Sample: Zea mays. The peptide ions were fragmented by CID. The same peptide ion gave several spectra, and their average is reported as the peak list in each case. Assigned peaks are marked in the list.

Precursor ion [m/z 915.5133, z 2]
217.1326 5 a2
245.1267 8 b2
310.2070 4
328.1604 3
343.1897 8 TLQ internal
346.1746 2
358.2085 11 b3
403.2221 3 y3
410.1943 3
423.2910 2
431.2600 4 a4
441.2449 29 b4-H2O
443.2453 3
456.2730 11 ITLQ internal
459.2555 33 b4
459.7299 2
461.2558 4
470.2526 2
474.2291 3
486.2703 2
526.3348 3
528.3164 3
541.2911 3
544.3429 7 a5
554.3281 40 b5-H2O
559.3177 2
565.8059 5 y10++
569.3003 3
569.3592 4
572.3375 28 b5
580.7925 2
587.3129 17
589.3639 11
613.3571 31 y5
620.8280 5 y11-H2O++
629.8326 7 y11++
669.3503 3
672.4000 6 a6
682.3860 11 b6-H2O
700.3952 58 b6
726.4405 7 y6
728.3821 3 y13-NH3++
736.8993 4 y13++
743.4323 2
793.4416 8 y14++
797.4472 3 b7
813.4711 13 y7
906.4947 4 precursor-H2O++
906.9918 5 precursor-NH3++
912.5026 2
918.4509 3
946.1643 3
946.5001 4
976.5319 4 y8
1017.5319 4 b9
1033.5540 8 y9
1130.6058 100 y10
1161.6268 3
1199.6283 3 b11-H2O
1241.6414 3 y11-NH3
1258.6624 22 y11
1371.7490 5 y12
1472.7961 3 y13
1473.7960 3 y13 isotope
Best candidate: MIITLQPGYSIPLLDR (0.99)
PTMs: none
Explained intensity: 83%
Cleavages seen: 11 of 15
Protein match: Large ribosomal subunit protein uL23cz/uL23cy (rpl23-A, P09387)
Order not shown by the fragments: M1-I2, P12-L13, L14-R16